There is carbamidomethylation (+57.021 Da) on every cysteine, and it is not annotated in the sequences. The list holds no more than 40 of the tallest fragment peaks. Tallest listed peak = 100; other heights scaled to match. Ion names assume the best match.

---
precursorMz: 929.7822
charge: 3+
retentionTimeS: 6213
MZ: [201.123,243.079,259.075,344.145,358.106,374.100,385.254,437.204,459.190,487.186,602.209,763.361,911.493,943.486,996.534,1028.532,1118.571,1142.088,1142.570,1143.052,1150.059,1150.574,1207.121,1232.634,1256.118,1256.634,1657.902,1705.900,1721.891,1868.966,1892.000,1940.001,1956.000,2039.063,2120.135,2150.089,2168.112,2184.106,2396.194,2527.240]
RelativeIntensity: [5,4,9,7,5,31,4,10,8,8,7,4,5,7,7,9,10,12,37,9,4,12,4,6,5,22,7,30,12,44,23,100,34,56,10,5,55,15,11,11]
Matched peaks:
385.254: y3 +PIR
1705.900: y15
1868.966: y16 +Y
1940.001: y17 +A
2039.063: y18 +V
2168.112: y19 +E
2396.194: y21 +LD
1256.118: y22²⁺ +D
2150.089: y19-H2O
259.075: b2-H2O
374.100: b3-H2O
487.186: b4-H2O
602.209: b5-H2O
201.123: int(TV)
344.145: int(DLD)
Candidates, best first: {"EM[Oxidation]DLDEVAYGFLTVANETMTRPIR": "90%"}
Chemical formula: C120H191N31O41S2 | Calculated monoisotopic mass: 2786.3255 Da | Share of listed intensity explained: 57% | Precursor neutral mass: 2786.325 Da | Order not shown by the fragments: E1-M2, L4-D5, G10-R21, P22-R24

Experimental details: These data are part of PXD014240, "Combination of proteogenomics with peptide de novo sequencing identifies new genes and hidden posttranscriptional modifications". The sample derives from Sordaria macrospora. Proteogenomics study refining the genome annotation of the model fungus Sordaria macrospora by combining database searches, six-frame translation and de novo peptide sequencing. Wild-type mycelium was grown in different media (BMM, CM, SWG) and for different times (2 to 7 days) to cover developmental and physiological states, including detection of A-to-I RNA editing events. The sample: strain: R19027 (wild type); genotype: wild type; genome: PRJNA391581; material: mycelium; time: 7 days; medium: BMM liquid medium; method: trypsin digestion, pH 8. The peptides come from proteins digested with trypsin.